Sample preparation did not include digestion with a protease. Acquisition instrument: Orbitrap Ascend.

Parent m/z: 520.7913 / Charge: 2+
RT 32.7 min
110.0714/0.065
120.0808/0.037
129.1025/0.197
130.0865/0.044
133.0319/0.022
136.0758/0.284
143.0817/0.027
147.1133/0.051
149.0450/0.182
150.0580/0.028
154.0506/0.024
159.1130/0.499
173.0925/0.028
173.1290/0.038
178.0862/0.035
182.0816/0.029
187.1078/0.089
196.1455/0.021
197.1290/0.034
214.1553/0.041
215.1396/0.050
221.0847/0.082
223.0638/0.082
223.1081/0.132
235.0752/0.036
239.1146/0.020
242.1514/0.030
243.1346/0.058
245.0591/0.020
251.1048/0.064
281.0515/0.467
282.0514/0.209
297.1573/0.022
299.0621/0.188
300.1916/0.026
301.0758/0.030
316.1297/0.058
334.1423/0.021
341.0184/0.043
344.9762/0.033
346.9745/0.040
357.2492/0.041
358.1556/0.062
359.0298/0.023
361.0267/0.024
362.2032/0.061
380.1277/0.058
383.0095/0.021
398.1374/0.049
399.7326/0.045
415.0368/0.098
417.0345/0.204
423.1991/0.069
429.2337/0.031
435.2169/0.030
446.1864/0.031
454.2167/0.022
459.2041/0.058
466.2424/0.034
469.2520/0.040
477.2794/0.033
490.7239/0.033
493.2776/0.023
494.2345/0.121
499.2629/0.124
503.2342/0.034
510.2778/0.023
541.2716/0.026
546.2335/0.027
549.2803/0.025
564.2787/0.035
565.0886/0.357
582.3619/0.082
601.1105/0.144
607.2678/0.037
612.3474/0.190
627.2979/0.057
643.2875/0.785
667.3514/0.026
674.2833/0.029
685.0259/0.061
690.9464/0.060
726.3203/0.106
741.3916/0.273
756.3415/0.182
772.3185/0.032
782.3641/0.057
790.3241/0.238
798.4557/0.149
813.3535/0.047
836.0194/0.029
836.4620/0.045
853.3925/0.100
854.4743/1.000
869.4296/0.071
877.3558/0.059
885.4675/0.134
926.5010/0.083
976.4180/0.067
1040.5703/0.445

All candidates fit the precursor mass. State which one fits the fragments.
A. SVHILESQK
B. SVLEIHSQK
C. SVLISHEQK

Choice B (SVLEIHSQK).

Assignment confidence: 99%
Peak labels: 147.11 = y(1) | 362.20 = y(3) | 499.26 = y(4) | 612.35 = y(5) | 741.39 = y(6) | 854.47 = y(7) | 477.28 = y(8)^2 | 187.11 = b(2) | 300.19 = b(3) | 429.23 = b(4) | 129.10 = y(1)-H2O | 130.09 = y(1)-NH3 | 836.46 = y(7)-H2O | 159.11 = a(2) | 1040.57 = parent | 466.24 = internal IHSQ | 493.28 = internal LEIH | 110.07 = imm(H)
Likely interfering peptide: YSM[+15.9949]PSTHAM, charge 2, m/z 520.71; its peaks: 150.06 = y(1) | 251.10 = b(2) | 358.16 = y(3) | 398.14 = b(3) | 459.20 = y(4) | 546.23 = y(5) | 643.29 = y(6) | 790.32 = y(7) | 877.36 = y(8)